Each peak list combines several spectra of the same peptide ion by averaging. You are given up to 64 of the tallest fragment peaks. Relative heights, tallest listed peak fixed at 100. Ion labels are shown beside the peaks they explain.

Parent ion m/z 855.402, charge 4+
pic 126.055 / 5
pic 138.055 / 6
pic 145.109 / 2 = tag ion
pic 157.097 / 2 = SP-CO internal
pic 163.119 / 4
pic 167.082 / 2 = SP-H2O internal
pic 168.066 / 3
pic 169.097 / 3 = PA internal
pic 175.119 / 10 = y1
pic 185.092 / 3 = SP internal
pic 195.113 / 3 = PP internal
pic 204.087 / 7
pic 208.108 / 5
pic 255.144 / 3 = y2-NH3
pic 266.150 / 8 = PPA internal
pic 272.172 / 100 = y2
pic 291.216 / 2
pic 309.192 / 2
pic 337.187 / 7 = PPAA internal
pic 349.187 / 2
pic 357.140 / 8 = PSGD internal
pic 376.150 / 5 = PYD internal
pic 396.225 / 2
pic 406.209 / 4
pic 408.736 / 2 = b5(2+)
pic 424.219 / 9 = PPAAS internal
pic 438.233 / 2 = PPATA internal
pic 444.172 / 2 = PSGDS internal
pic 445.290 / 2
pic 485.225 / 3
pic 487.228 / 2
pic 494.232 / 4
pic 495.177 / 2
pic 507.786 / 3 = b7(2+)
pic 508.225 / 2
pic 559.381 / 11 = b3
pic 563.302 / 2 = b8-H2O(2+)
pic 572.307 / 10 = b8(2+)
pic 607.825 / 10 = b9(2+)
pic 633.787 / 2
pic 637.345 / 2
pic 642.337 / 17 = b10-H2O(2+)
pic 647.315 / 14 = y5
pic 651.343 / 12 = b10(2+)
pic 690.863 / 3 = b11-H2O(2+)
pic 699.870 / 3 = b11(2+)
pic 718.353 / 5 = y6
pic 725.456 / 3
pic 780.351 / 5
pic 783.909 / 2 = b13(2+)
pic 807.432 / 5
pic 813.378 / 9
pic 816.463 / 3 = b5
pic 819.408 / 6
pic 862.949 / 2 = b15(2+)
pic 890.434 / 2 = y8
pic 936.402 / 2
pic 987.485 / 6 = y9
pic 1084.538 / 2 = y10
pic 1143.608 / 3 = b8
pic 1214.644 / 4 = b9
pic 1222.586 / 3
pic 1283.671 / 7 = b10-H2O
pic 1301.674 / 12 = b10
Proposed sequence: (+144.10)-AAK(+144.10)PC(+57.02)PTEASPPAASPSGDSS(+79.97)PPATAPYDPR (55%) / (+144.10)-AAK(+144.10)PC(+57.02)PTEASPPAASPSGDS(+79.97)SPPATAPYDPR (15%) / (+144.10)-AAK(+144.10)PC(+57.02)PTEASPPAAS(+79.97)PSGDSSPPATAPYDPR (15%) / (+144.10)-AAK(+144.10)PC(+57.02)PTEASPPAASPS(+79.97)GDSSPPATAPYDPR (15%)
Taxon: Mus musculus

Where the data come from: The sample was sourced from Mus musculus. Peptide fragmentation: HCD.